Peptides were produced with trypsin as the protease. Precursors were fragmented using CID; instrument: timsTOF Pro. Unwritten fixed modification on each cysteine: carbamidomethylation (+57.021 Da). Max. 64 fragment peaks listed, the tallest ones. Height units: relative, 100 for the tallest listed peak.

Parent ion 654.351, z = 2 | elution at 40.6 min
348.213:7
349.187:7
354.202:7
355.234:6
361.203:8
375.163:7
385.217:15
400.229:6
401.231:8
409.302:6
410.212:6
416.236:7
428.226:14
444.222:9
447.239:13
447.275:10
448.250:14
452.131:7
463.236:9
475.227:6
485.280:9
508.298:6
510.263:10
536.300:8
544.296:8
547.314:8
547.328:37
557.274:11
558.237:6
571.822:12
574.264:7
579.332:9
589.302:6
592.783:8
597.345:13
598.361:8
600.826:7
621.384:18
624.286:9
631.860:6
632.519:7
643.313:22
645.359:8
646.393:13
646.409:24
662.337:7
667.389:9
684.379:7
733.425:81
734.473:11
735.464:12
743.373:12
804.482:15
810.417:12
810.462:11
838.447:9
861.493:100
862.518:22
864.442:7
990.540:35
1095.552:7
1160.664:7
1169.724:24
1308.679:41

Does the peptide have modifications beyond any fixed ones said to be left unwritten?
No modification to report.

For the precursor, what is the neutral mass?
1306.687 Da. Working: subtract the proton mass 1.00728 from the m/z, then multiply by 2.

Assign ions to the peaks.
y3 = 349.187; y4 = 448.250; y5 = 547.314; y6 = 646.393; y7 = 733.425; y9 = 861.493; y10 = 990.540; y12-18(2+) = 571.822; b6-18 = 557.274; b8-18 = 743.373; prec-18(2+) = 645.359

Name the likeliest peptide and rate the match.
FGLEGASVVVSSR (confident)

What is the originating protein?
Short-chain dehydrogenase/reductase SDRA (SDRA, Q9S9W2), residues 31 to 43 (other genes whose proteins hold it: 1).

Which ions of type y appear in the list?
y3, y4, y5, y6, y7, y9 and y10.

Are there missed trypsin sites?
Zero.

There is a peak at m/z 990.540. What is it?
m/z 990.540 = y10; the last 10 residues (EGASVVVSSR), charge 1+.